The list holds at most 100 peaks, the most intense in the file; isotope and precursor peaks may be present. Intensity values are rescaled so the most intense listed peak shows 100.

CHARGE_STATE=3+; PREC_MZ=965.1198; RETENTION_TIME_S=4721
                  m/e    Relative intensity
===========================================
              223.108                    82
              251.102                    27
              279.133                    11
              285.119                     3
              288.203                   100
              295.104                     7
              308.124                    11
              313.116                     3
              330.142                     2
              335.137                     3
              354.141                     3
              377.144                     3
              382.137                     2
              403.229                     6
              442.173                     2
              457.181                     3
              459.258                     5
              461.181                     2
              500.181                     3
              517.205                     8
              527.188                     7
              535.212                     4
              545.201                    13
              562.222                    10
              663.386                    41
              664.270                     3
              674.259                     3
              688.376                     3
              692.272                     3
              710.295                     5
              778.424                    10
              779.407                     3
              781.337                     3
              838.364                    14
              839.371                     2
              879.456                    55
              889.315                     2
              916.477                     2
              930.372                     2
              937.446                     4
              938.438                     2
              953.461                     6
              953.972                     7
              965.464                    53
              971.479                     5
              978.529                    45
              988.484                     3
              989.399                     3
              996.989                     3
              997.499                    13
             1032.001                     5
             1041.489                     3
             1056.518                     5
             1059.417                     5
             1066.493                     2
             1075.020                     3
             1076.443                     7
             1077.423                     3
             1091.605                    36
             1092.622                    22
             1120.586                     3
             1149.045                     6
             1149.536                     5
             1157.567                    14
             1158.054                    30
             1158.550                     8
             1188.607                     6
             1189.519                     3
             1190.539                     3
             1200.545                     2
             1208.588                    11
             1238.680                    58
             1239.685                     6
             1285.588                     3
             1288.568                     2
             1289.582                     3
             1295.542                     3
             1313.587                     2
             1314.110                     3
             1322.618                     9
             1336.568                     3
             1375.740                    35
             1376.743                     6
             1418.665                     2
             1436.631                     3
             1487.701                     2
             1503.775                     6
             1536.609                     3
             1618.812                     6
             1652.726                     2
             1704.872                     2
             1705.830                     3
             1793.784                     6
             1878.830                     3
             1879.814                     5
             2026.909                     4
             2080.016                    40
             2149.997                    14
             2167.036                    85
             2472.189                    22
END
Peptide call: SYGNGTFSSSSNSNQHFLVTDFLDLR (0.99)
Modifications: none
Precursor mass error: +2.1 ppm
Share of listed intensity explained: 66%
Bond coverage: 20 of 25
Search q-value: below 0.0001
Neutral mass: 2892.338 Da
Residues whose order the peaks leave open: S1-Y2, G5-T6, S11-N12, S13-N14, L25-R26
Peak labels:
288.203 y2+
2167.036 y19+
223.108 a2+
1238.680 y10+
879.456 y7+
978.529 y8+
663.386 y5+
2080.016 y18+
1091.605 y9+
1375.740 y11+
251.102 b2+
2472.189 y22+
2149.997 y19-NH3+
1157.567 y20++
308.124 b3+
778.424 y6+
562.222 b6-H2O+
953.461 y16++
403.229 y3+
1376.743 y11+ 13C
1239.685 y10+ 13C
1503.775 y12+
1149.045 y20-NH3++
1032.001 y18-NH3++
688.376 y11++
1075.020 y19-H2O++
988.484 y17-NH3++
1189.519 b22++
996.989 y17++
335.137 int(YGN)
1704.872 y14+
1313.587 y24-NH3++
330.142 int(SNQ)
461.181 b5-H2O+

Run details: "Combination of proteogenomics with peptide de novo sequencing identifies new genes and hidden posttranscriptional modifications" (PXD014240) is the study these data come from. organism=Sordaria macrospora. Recorded for this sample: strain: R19027 (wild type); genotype: wild type; genome: PRJNA391581; material: mycelium; time: 7 days; medium: BMM liquid medium; method: trypsin digestion, pH 8. Digestion of the proteins employed trypsin.